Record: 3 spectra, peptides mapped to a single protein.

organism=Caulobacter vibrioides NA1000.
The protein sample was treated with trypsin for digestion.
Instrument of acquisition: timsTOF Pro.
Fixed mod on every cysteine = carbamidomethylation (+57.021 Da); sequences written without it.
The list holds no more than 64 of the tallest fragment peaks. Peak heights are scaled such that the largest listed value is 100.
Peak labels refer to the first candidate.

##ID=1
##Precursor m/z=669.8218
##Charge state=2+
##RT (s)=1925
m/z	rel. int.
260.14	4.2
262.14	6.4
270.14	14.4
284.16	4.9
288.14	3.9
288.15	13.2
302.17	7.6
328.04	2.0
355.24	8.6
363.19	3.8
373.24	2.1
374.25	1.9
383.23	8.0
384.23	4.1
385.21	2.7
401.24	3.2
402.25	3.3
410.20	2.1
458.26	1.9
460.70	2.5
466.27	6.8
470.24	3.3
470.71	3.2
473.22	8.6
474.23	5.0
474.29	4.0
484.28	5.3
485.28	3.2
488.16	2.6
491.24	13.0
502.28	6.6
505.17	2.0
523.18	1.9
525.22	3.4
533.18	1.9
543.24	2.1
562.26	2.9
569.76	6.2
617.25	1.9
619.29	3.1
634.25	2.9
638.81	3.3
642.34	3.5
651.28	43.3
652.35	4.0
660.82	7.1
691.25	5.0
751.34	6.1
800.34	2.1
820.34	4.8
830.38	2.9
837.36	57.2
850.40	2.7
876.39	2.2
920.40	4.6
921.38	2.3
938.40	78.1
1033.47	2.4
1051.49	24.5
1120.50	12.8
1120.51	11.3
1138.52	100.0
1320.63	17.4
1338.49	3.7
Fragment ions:
mz,ion
1138.52,y(9)
938.40,y(7)
837.36,y(6)
651.28,y(5)
1051.49,y(8)
270.14,b(3)-H2O
288.15,b(3)
491.24,y(4)
1120.51,y(9)-H2O
383.23,b(4)-H2O
302.17,SLT internal
660.82,p-H2O 2+
502.28,b(5)
262.14,y(2)
569.76,y(9) 2+
484.28,b(5)-H2O
820.34,y(6)-NH3
920.40,y(7)-H2O
260.14,TW-CO internal
474.29,a(5)
288.14,TW internal
363.19,y(3)
401.24,b(4)
619.29,y(10) 2+
634.25,y(5)-NH3
830.38,b(7)-H2O
460.70,y(7)-H2O 2+
1033.47,y(8)-H2O
921.38,y(7)-NH3
373.24,a(4)
505.17,CQTD internal
Best hit: TVSLTWCQTDK
Confidence: 99%

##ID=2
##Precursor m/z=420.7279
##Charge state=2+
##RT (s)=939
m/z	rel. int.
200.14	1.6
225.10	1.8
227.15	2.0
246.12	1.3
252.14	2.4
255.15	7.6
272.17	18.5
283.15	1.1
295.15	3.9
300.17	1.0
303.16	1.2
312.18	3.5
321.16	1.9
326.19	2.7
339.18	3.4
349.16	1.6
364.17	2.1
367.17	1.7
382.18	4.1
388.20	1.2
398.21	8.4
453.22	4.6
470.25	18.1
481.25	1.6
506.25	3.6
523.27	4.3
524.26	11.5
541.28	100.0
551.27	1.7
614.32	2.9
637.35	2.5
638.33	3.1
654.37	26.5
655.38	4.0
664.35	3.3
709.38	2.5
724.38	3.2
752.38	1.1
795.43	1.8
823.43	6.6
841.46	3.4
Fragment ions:
mz,ion
541.28,y(5)
654.37,y(6)
272.17,a(2)
470.25,y(4)
524.26,y(5)-NH3
453.22,y(4)-NH3
523.27,y(5)-H2O
382.18,y(3)-NH3
295.15,y(2)-NH3
312.18,y(2)
637.35,y(6)-NH3
367.17,AASH internal
300.17,b(2)
Best hit: WIAASHR
Confidence: 99%

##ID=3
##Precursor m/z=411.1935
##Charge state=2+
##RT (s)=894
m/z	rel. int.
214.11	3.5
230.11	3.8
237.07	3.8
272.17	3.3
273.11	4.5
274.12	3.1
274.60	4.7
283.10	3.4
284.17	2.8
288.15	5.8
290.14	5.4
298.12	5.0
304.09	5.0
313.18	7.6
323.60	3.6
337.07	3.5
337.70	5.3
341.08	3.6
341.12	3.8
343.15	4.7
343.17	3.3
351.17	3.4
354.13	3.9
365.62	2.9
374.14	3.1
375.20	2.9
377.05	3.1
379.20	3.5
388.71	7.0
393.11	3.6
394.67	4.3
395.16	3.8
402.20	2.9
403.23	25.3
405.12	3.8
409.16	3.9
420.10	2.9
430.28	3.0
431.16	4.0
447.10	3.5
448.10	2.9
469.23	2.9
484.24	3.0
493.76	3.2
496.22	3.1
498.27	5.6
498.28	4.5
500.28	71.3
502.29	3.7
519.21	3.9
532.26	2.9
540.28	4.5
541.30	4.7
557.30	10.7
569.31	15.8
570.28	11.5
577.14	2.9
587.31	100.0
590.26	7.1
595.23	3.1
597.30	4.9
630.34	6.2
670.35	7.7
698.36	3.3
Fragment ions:
mz,ion
587.31,y(5)
500.28,y(4)
403.23,y(3)
569.31,y(5)-H2O
570.28,y(5)-NH3
670.35,y(6)-CH4SO
290.14,y(2)
304.09,b(3)-H2O
379.20,p-CH4SO 2+
Best hit: SM[+15.9949]SPIDR
Confidence: 95%

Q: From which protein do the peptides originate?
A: GT1-family glycosyltransferase (CCNA_00469, A0A0H3C3T2).

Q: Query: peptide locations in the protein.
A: TVSLTWCQTDK (36-46), WIAASHR (60-66), SMSPIDR (67-73).

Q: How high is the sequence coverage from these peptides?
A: That is 25 of 407 residues, so 6%.